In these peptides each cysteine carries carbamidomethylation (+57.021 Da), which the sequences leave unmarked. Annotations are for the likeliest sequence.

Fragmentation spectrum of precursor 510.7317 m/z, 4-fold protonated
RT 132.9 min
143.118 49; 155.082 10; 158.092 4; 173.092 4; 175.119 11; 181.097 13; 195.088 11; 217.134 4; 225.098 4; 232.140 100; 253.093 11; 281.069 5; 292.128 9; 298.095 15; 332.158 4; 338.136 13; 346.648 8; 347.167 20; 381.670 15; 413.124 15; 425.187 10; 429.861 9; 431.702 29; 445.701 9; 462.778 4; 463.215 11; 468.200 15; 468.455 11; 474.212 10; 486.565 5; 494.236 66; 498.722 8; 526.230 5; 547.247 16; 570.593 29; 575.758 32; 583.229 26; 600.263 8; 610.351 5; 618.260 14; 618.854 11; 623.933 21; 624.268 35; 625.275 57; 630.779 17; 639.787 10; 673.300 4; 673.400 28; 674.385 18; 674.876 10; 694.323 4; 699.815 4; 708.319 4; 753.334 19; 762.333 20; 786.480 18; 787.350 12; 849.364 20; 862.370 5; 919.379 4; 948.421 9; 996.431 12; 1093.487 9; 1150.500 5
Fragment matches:
- y1, 175.119
- y2, 232.140
- y3, 347.167
- y4, 494.236
- y5, 625.275
- y6, 762.333
- y6++, 381.670
- y7, 849.364
- y7++, 425.187
- y8, 996.431
- y8++, 498.722
- y9, 1093.487
- y9++, 547.247
- y10, 1150.500
- y10++, 575.758
- y11+++, 429.861
- y13+++, 486.565
- y15+++, 570.593
- y16+++, 623.933
- b4, 468.200
- b5, 583.229
- b7, 753.334
- b8++, 445.701
- b9++, 474.212
- b12++, 639.787
- b13++, 708.319
- y1-NH3, 158.092
- b12-H2O++, 630.779
- a2, 143.118
- internal GP, 155.082
- internal GH, 195.088
- internal SH, 225.098
- internal HD, 253.093
- internal CH, 298.095
- internal PFS, 332.158
- internal CHD, 413.124
- internal PFSHM, 600.263
- y16+++ isotope, 624.268
Interpretation: GLCHDLGHGPFSHMFDGR (0.99)
Molecular formula: C88H126N28O25S2
Theoretical neutral mass: 2038.8890 Da
Precursor error: +4.2 ppm
Matched intensity: 74%
Cleavages seen: 15 of 17
Protein match: Deoxynucleoside triphosphate triphosphohydrolase SAMHD1 (SAMHD1, Q9Y3Z3)
Residues: 203-220
Protein's organism: Homo sapiens

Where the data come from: The sample comes from Homo sapiens. Recorded for this sample: material: peripheral blood mononuclear cell nuclear extract; treatment: none (nuclear proteome); extract: nuclear extract, FASP digest; method: label-free, SAX fractionation; fraction: SAX pH 6. Spectra were acquired by HCD fragmentation.